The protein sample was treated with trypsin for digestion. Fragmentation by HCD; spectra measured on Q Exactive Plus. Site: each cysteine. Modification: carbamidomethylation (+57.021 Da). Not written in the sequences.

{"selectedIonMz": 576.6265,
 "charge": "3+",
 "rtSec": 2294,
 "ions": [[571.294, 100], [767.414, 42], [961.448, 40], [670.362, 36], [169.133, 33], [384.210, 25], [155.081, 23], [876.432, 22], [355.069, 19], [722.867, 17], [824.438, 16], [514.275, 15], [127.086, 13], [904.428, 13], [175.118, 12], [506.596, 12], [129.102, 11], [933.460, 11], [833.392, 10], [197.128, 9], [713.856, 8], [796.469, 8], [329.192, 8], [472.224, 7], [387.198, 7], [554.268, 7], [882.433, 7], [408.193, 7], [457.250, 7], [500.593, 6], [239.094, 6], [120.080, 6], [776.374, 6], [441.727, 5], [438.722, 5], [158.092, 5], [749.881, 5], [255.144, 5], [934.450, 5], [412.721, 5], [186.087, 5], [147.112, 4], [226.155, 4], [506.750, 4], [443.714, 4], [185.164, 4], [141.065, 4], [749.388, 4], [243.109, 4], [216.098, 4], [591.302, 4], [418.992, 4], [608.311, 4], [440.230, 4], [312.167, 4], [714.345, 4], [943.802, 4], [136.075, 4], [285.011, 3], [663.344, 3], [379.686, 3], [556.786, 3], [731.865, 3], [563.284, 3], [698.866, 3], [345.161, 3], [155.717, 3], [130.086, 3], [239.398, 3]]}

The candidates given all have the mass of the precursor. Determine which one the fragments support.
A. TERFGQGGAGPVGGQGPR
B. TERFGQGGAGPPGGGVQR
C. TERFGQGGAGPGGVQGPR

It's A: TERFGQGGAGPVGGQGPR. Looking at matched b and y ions, we get 16 for A, 12 for B and 14 for C.

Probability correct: 99%
Peaks accounted for:
* 120.080 = immonium F
* 127.086 = internal GP-CO
* 155.081 = internal GP
* 158.092 = y(1)-NH3
* 169.133 = internal PV-CO
* 175.118 = y(1)
* 186.087 = internal GQ
* 197.128 = internal PV
* 243.109 = internal GQG
* 255.144 = y(2)-NH3
* 312.167 = y(3)-NH3
* 329.192 = y(3)
* 379.686 = b(7)-H2O^2
* 384.210 = y(8)^2
* 387.198 = b(3)
* 408.193 = b(8)-H2O^2
* 412.721 = y(9)^2
* 440.230 = y(4)-NH3
* 443.714 = b(9)-H2O^2
* 457.250 = y(4)
* 472.224 = b(10)-H2O^2
* 514.275 = y(5)
* 554.268 = y(6)-NH3
* 571.294 = y(6)
* 670.362 = y(7)
* 749.388 = y(16)^2
* 767.414 = y(8)
* 776.374 = b(7)
* 824.438 = y(9)
* 833.392 = b(8)
* 876.432 = a(9)
* 904.428 = b(9)
* 961.448 = b(10)